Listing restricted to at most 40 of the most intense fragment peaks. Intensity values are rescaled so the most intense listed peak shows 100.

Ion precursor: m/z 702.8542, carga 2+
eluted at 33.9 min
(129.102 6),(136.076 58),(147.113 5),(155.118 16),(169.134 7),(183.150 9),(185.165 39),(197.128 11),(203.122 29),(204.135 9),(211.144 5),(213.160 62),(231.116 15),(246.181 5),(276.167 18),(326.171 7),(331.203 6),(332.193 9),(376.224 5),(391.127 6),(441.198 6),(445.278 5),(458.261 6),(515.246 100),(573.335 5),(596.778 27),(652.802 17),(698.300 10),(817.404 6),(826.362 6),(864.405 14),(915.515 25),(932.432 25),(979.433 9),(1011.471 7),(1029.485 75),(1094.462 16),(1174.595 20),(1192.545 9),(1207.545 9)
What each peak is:
129.102,y1-H2O
147.113,y1
203.122,a2
231.116,b2
246.181,y2
458.261,y9++
915.515,y9
1174.595,y12
Possible peptides: {"VMGSDPSTDVAVVK": "good"}
Calculated mass: 1403.6966 Da | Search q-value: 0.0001 | Protein: Putative serine protease HtrA (htrA, P73354) | Taxon: Synechocystis sp. | Observed mass: 1403.694 Da | Order not shown by the fragments: V1-M2, G3-D5, P6-V12

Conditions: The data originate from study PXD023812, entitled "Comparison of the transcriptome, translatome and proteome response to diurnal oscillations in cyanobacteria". Species of origin: Synechocystis sp. PCC 6803 substr. GT-I. Enzymatic digestion was performed using trypsin. Spectra were recorded on Q Exactive HF using HCD fragmentation.